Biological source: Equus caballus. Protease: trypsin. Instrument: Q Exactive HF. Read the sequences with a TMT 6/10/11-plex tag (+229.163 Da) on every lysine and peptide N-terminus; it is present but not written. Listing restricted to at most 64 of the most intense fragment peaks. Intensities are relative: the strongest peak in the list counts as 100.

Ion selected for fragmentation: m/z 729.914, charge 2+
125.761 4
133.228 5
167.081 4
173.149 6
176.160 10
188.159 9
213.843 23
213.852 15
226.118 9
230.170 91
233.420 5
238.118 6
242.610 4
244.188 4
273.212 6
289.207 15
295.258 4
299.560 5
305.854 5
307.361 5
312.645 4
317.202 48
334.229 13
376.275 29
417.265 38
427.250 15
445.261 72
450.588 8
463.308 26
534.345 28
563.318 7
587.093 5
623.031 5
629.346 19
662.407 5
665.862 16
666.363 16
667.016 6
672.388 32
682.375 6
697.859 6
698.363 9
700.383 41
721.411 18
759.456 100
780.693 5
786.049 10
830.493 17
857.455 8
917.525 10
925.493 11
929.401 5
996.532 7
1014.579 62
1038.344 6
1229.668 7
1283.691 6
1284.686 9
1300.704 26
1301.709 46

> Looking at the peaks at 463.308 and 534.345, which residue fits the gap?
The match is alanine (A): gap 71.037, residue mass 71.037.

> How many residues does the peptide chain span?
10 amino acid residues.

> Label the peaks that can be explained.
376.275 -> y1, 463.308 -> y2, 534.345 -> y3, 662.407 -> y4, 759.456 -> y5, 830.493 -> y6, 917.525 -> y7, 1014.579 -> y8, 317.202 -> b1, 445.261 -> b2, 629.346 -> b4, 700.383 -> b5, 925.493 -> b7, 996.532 -> b8, 427.250 -> b2-H2O, 682.375 -> b5-H2O, 289.207 -> a1, 417.265 -> a2, 672.388 -> a5, 721.411 -> precursor-NH3++, 226.118 -> internal QP, 230.170 -> tag ion

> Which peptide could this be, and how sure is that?
SQPSAPQASK
Posterior probability: 99%

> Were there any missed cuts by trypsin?
It has none.

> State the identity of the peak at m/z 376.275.
The peak at m/z 376.275 is assigned to y1, which represents the last residue (K), charge 1+.

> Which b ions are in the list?
b1, b2, b4, b5, b7 and b8.